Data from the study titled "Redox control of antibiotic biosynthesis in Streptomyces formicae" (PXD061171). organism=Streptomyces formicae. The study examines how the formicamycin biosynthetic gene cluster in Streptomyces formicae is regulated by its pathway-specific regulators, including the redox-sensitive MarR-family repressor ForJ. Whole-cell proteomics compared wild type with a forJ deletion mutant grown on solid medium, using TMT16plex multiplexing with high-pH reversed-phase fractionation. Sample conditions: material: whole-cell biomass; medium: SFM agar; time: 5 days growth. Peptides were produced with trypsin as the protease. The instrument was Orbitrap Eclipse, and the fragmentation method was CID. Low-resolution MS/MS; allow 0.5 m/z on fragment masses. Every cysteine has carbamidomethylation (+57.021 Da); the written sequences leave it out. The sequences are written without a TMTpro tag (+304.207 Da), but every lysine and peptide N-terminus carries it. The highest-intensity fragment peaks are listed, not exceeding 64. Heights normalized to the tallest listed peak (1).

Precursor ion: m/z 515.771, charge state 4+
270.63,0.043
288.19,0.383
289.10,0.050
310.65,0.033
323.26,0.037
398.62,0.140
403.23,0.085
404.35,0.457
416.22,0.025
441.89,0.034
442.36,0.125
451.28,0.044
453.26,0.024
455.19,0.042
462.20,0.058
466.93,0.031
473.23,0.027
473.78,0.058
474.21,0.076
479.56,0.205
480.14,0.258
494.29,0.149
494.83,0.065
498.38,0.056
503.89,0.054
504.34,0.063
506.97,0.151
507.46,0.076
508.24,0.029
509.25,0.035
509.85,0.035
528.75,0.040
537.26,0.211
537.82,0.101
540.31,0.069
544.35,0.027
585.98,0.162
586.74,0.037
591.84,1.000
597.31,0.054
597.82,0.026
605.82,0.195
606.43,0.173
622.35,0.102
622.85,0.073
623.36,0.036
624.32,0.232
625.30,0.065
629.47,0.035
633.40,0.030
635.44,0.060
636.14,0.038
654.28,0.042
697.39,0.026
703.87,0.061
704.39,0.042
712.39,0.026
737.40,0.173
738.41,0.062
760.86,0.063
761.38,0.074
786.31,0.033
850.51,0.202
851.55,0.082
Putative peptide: FGDLLHGAGAYNHDLR 99%
Mods: only the fixed ones; Formula: C86[13C]7H139N25[15N]2O26; Theoretical neutral mass: 2059.0560 Da; Explained intensity: 59%; Cleavages seen: 11 of 15; Taxon: Streptomyces formicae; Neutral mass: 2059.055 Da; Residues the ladder does not order: F1-G2, G7-A8, G9-A10, L15-R16
Labelled peaks: 591.84: b14 3+ | 404.35: y11 3+ | 288.19: y2 | 624.32: b3 | 537.26: y10 2+ or y15 3+ | 479.56: y13 3+ | 850.51: b5 | 605.82: y11 2+ | 737.40: b4 | 494.29: b6 2+ | 622.35: b10 2+ | 403.23: y3 | 851.55: b5 isotope | 540.31: y4 | 625.30: b3 isotope | 760.86: b12 2+ | 738.41: b4 isotope | 703.87: b11 2+ | 654.28: y5 | 509.25: b2 | 473.23: y8 2+